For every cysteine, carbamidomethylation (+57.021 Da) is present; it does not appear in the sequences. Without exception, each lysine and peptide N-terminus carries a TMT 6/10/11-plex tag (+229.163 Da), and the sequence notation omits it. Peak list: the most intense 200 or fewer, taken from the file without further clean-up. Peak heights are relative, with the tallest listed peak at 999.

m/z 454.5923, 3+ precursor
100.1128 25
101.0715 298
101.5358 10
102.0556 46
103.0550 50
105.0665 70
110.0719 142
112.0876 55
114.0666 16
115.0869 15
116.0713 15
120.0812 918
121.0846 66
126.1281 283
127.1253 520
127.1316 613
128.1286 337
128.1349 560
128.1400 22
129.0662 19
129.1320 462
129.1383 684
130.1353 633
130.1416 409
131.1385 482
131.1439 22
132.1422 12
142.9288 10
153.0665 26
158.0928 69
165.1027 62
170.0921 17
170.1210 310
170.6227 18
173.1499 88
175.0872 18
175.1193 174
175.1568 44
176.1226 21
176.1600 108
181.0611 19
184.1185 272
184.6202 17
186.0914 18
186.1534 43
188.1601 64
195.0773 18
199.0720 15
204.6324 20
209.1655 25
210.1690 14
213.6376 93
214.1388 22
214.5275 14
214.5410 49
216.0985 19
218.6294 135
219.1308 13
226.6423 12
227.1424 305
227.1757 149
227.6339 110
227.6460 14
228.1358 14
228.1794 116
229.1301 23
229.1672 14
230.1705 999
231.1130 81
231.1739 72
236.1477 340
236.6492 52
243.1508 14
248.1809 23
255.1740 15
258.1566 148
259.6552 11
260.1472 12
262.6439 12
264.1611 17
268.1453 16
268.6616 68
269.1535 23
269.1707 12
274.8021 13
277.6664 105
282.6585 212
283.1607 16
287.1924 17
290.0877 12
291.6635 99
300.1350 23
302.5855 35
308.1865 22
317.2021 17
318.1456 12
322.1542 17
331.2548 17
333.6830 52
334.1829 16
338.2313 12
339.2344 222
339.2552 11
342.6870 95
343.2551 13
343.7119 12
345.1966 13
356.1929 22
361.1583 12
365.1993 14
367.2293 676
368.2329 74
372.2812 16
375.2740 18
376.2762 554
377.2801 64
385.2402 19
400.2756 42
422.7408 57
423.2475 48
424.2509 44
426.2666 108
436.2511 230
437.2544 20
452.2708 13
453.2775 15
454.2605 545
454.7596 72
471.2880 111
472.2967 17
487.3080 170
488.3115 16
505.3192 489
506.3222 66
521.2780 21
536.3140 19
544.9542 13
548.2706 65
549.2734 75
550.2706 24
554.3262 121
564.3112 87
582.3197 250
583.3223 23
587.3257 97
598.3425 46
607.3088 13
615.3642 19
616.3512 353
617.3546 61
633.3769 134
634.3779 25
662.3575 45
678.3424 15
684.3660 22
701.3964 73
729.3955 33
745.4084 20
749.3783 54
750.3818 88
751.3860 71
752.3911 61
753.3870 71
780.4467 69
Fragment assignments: 101.0715 Imm-Q; 102.0556 Imm-E; 110.0719 Imm-H; 120.0812 Imm-F; 121.0846 Imm-F isotope; 126.1281 reporter; 127.1253 reporter; 127.1316 reporter; 128.1286 reporter; 128.1349 reporter; 128.1400 reporter; 129.1320 reporter; 129.1383 reporter; 130.1353 reporter; 130.1416 reporter; 131.1385 reporter; 131.1439 reporter; 132.1422 reporter isotope; 184.1185 b1++; 184.6202 b1++ isotope; 216.0985 internal SQ; 218.6294 b2-H2O++; 219.1308 b2-H2O++ isotope; 227.6339 b2++; 228.1358 b2++ isotope; 230.1705 intact tag; 231.1739 intact tag isotope; 282.6585 b3-H2O++; 283.1607 b3-H2O++ isotope; 291.6635 b3++; 308.1865 y3-H2O++; 339.2344 a1; 356.1929 b4-H2O++; 365.1993 b4++; 367.2293 b1; 368.2329 b1 isotope; 376.2762 y1; 377.2801 y1 isotope; 426.2666 a2; 436.2511 b2-H2O; 437.2544 b2-H2O isotope; 487.3080 y2-H2O; 488.3115 y2-H2O isotope; 505.3192 y2; 506.3222 y2 isotope; 554.3262 a3; 564.3112 b3-H2O; 582.3197 b3; 583.3223 b3 isotope; 615.3642 y3-H2O; 616.3512 y3-NH3; 617.3546 y3-NH3 isotope; 633.3769 y3; 634.3779 y3 isotope; 701.3964 a4; 729.3955 b4; 780.4467 y4
Interpretation: HSQFQEK
P(correct): 99%
Next best: none found
Theoretical neutral mass: 1360.7505 Da
Precursor mass error: +3.4 ppm
Explained intensity: 69%
Backbone bonds with an ion: 6 of 6
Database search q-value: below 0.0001
Protein: SEC23-interacting protein (Sec23ip, Q6NZC7)
Position in protein: 613-619
Residues the ladder does not order: none

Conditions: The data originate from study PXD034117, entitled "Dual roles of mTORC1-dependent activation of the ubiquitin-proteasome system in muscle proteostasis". Sample origin: Mus musculus. The proteins had been digested by trypsin. Acquisition was done on Q Exactive HF.